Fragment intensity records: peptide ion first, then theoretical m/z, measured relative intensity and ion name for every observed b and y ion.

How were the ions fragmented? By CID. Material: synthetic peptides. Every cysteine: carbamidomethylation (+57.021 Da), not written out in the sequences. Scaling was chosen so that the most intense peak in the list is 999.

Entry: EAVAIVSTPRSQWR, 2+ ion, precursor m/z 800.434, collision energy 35
300.155	141	b3
361.198	38	y2
371.193	192	b4
465.749	26	y7^2
484.277	166	b5
489.257	51	y3
509.265	64	y8^2
512.793	26	b10^2
556.309	26	b11^2
558.799	128	y9^2
576.289	269	y4
583.345	77	b6
615.341	102	y10^2
620.338	13	b12^2
650.860	154	y11^2
670.377	38	b7
700.394	192	y12^2
713.378	38	b13^2
732.390	64	y5
735.912	999	y13^2
829.443	179	y6
868.477	13	b9
930.490	90	y7
1017.522	179	y8
1024.579	166	b10
1111.611	26	b11
1116.591	192	y9
1229.675	38	y10
1239.669	77	b12
1300.712	51	y11
1399.781	26	y12
1425.749	295	b13

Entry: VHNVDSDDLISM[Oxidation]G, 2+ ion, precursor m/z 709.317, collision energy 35
223.075	40	y2
310.107	340	y3
351.178	10	b3
423.191	80	y4
450.246	60	b4
536.275	30	y5
554.767	20	b10^2
565.273	50	b5
598.283	50	b11^2
651.302	50	y6
652.305	40	b6
659.783	40	y12^2
671.801	380	b12^2
766.329	20	y7
767.332	50	b7
853.361	40	y8
882.359	70	b8
968.388	40	y9
995.443	220	b9
1108.527	999	b10
1195.559	120	b11

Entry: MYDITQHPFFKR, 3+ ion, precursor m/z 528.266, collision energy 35
295.111	70	b2
347.705	30	y5^2
410.138	60	b3
416.235	30	y6^2
480.264	20	y7^2
587.330	140	y9^2
644.844	999	y10^2
694.404	50	y5
726.375	529	y11^2
831.462	20	y6
959.521	20	y7

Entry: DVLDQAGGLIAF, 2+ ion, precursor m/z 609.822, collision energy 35
215.103	80	b2
237.123	400	y2
328.187	133	b3
350.207	107	y3
443.214	160	b4
463.292	120	y4
520.313	160	y5
571.272	400	b5
577.334	400	y6
642.309	360	b6
648.372	440	y7
699.331	93	b7
756.352	186	b8
776.430	186	y8
869.436	306	b9
891.457	306	y9
982.520	999	b10
1004.541	27	y10
1053.557	653	b11

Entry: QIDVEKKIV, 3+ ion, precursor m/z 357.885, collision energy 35
118.086	23	y1
231.170	23	y2
242.150	34	b2
244.184	102	y4^2
308.705	238	y5^2
358.239	125	y6^2
359.265	34	y3
415.753	999	y7^2
421.243	23	b7^2
472.295	114	y8^2
477.785	204	b8^2
487.360	182	y4
616.403	45	y5

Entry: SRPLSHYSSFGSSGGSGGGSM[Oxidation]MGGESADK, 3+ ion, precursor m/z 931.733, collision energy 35
420.209	380	y4
421.219	190	b7^2
454.277	166	b4
471.189	95	y9^2
514.705	48	y10^2
549.251	71	y5
581.786	309	b10^2
600.237	119	y13^2
606.273	190	y6
610.296	95	b11^2
643.753	262	y14^2
653.812	238	b12^2
663.294	904	y7
672.264	48	y15^2
678.368	856	b6
697.328	309	b13^2
700.774	214	y16^2
725.839	333	b14^2
744.290	48	y17^2
754.350	523	b15^2
787.807	238	y18^2
794.335	404	y8
797.866	761	b16^2
816.317	214	y19^2
826.377	595	b17^2
841.432	856	b7
854.887	595	b18^2
883.398	357	b19^2
889.851	262	y20^2
941.370	285	y9
976.883	119	y22^2
1000.432	476	b21^2
1015.496	309	b9
1028.402	404	y10
1058.415	48	y23^2
1065.952	523	b22^2
1085.424	452	y11
1094.463	428	b23^2
1122.974	48	b24^2
1126.945	190	y24^2
1142.445	404	y12
1162.564	309	b10
1187.495	571	b25^2
1199.467	999	y13
1219.585	262	b11
1227.003	95	y26^2
1231.011	95	b26^2
1266.529	262	b27^2
1286.499	262	y14
1306.617	190	b12
1324.043	595	b28^2
1343.520	404	y15
1393.650	95	b13
1400.542	595	y16
1450.671	190	b14
1487.574	333	y17
1507.692	95	b15
1574.606	95	y18
1631.627	285	y19
1651.746	48	b17
1778.696	48	y20
1952.760	24	y22

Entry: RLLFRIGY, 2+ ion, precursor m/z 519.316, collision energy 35
182.081	428	y1
239.103	357	y2
270.192	71	b2
343.727	999	b5^2
352.187	71	y3
383.277	357	b3
400.269	214	b6^2
530.345	357	b4
655.356	285	y5
768.440	785	y6
856.552	428	b7
881.524	714	y7

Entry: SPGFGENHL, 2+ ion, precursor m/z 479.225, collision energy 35
185.092	210	b2
242.114	250	b3
269.161	30	y2
285.138	20	y5^2
358.672	50	y6^2
383.204	110	y3
387.182	140	y7^2
389.182	310	b4
413.678	609	b8^2
435.709	959	y8^2
446.203	60	b5
512.246	60	y4
569.268	999	y5
575.246	30	b6
689.289	50	b7
716.336	220	y6
773.358	599	y7
826.348	130	b8
870.410	10	y8

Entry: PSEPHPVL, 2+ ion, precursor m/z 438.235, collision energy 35
185.092	50	b2
231.170	20	y2
274.627	10	b5^2
314.135	100	b3
323.153	70	b6^2
328.223	350	y3
372.687	999	b7^2
411.187	10	b4
465.282	30	y4
548.246	420	b5
562.335	180	y5
645.299	20	b6
691.377	50	y6
744.367	30	b7
778.409	110	y7

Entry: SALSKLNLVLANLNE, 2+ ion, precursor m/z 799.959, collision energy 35
262.103	80	y2
272.160	10	b3
357.711	10	b7^2
359.193	30	b4
375.187	60	y3
414.253	20	b8^2
463.787	10	b9^2
487.287	30	b5
489.230	150	y4
555.848	20	b11^2
560.267	220	y5
600.372	80	b6
612.869	30	b12^2
620.867	20	y11^2
664.383	100	y12^2
669.411	300	b13^2
673.352	769	y6
714.414	130	b7
720.925	100	y13^2
726.433	150	b14^2
756.443	50	y14^2
772.420	370	y7
827.499	310	b8
885.504	100	y8
926.567	999	b9
999.547	70	y9
1039.651	490	b10
1110.688	420	b11
1112.631	130	y10
1224.731	100	b12
1240.726	20	y11
1327.758	30	y12
1337.815	120	b13

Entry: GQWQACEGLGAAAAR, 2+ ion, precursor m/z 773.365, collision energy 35
246.156	50	y2
315.190	100	y7^2
317.193	170	y3
372.167	80	b3
388.230	240	y4
459.267	130	y5
500.225	60	b4
516.289	629	y6
571.262	170	b5
587.785	20	y12^2
629.373	110	y7
680.825	999	y13^2
686.394	410	y8
731.293	110	b6
744.854	30	y14^2
815.437	270	y9
860.336	140	b7
917.357	60	b8
975.468	569	y10
1030.441	340	b9
1046.505	569	y11
1087.463	90	b10
1158.500	210	b11
1174.563	240	y12
1229.537	170	b12
1300.574	110	b13
1360.643	70	y13
1371.611	100	b14

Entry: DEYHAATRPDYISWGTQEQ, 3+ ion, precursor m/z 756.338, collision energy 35
276.119	30	y2
404.178	20	y3
472.715	20	b8^2
505.225	20	y4
545.199	40	b4
562.247	100	y5
578.755	50	b10^2
616.236	30	b5
660.286	90	b11^2
687.273	40	b6
716.828	490	b12^2
740.347	50	y12^2
748.326	100	y6
760.344	20	b13^2
788.321	10	b7
835.358	140	y7
853.384	290	b14^2
881.895	80	b15^2
930.437	10	y16^2
932.418	250	b16^2
944.422	20	b8
948.442	40	y8
996.448	549	b17^2
1011.969	30	y17^2
1060.969	999	b18^2

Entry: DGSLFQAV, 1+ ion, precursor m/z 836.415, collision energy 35
317.182	70	y3
373.172	30	b4
464.250	130	y4
520.240	160	b5
577.334	30	y5
648.299	390	b6
664.366	20	y6
719.336	999	b7
721.388	30	y7